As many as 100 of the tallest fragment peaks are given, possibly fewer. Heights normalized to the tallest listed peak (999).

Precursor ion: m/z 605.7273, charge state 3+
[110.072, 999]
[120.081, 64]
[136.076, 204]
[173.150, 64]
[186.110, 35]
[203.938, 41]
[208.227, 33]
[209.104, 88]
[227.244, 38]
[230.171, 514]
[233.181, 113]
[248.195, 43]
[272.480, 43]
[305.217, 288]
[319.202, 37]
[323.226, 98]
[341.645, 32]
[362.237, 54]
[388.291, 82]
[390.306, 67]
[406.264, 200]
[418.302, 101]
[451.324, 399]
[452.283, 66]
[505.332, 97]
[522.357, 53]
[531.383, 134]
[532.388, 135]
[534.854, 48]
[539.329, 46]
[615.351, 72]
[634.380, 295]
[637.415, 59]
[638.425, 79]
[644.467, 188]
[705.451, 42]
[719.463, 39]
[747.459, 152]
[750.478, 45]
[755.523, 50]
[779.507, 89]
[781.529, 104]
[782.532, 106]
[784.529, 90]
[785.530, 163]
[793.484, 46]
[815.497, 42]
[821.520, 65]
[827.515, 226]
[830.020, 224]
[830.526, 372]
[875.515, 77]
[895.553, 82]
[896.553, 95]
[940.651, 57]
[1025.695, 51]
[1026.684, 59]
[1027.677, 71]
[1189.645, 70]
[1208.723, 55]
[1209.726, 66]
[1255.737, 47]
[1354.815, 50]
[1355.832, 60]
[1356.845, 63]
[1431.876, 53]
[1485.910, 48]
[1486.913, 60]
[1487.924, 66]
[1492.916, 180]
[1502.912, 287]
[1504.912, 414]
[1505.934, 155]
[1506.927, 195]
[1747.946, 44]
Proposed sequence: (tmtpro)-TVELQGK(tmtpro)K(tmtpro) (very likely)
PTMs: a TMTpro tag on the N-terminus, a TMTpro tag on K7 and a TMTpro tag on K8
Mass error: +8.4 ppm
Cleavages seen: 6 of 7
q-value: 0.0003
Organism: Mus musculus
Peak identities: 451.324 y1; 634.380 b3; 305.217 intact tag; 406.264 b1; 747.459 b4; 505.332 b2; 875.515 b5; 940.651 y3; 534.854 y4++; 705.451 y7++; 719.463 a4

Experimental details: Sample species: Mus musculus. Proteolysis: trypsin. MS/MS acquired on Orbitrap Fusion Lumos.